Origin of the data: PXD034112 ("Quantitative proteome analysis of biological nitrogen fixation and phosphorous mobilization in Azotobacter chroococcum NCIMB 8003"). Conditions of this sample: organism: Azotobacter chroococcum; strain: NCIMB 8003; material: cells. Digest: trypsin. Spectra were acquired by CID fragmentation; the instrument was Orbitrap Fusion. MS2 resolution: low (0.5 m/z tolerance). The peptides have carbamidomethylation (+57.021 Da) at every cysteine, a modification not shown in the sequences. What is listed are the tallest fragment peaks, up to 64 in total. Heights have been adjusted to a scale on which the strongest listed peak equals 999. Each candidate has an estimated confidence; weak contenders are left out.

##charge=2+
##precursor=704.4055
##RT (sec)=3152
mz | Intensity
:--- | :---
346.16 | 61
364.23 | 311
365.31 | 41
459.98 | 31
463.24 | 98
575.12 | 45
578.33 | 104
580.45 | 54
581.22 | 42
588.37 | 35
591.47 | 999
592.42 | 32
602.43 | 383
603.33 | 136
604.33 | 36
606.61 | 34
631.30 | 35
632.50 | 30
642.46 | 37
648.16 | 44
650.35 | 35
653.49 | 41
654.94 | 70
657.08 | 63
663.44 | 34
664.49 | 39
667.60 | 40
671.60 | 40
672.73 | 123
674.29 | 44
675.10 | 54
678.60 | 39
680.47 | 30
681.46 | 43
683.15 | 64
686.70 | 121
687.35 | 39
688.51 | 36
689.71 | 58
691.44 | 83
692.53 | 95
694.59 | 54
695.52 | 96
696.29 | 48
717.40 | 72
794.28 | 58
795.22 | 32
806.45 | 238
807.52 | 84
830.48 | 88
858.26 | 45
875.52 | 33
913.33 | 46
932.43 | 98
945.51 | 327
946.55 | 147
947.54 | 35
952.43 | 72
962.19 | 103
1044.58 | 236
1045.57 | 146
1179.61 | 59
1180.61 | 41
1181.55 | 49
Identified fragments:
y6	602.43
y7	717.40
y8	830.48
y9	945.51
y10	1044.58
y11	1181.55
y11^2	591.47
b3	364.23
b4	463.24
b5	578.33
b6	691.44
b7	806.45
a6	663.44
a8	875.52
parent-H2O^2	695.52
b3 13C	365.31
y6 13C	603.33
b7 13C	807.52
y9 13C	946.55
y10 13C	1045.57
Possible sequences:
1. IIHVDIDPASISK - very strong, 99%
Formula: C63H106N16O20 | Mass error: +13.9 ppm | Cleavages seen: 6 of 12 | Neutral mass: 1406.796 Da | Residues whose order the peaks leave open: P8-K13